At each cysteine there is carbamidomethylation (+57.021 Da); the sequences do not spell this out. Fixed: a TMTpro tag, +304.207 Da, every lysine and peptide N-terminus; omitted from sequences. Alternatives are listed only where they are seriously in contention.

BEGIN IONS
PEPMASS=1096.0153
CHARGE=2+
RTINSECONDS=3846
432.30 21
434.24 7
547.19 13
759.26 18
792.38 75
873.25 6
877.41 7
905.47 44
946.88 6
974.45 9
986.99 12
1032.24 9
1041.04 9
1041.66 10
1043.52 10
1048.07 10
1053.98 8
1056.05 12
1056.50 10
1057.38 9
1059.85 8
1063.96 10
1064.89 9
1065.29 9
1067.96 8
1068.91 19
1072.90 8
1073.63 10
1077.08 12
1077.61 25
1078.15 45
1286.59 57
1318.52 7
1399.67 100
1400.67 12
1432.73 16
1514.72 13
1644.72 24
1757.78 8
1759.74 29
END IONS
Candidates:
1) ENEDLPNTTNPDDWAR | 99%
Modifications: only the fixed ones; Elemental formula: C86[13C]7H140N24[15N]2O35; Explained intensity: 64%; Bond coverage: 9 of 15; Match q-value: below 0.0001; Protein: AAA ATPase forming ring-shaped complexes (arc, A0A291Q4L0); Protein positions: 535-550; Taxon: Streptomyces formicae; Observed mass: 2190.016 Da; Stretches of unproven order: N2-E3, P6-T8, P11-D12, W14-R16
Labelled peaks: 1399.67 -> y12, 792.38 -> b4, 1286.59 -> y11, 905.47 -> b5, 1759.74 -> b13, 1644.72 -> b12, 432.30 -> y3, 759.26 -> y6, 1432.73 -> b10, 547.19 -> y4, 1514.72 -> y13, 1400.67 -> y12 iso1, 974.45 -> y8, 1757.78 -> y15, 877.41 -> a5, 434.24 -> b1, 1318.52 -> b9, 873.25 -> y7

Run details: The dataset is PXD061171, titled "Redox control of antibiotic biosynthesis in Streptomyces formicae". Organism of origin: Streptomyces formicae. The sample: material: whole-cell biomass; medium: SFM agar; time: 5 days growth. The peptides come from proteins digested with trypsin. The spectra come from Orbitrap Eclipse, and fragmentation was by CID. Fragment tolerance: 0.5 m/z.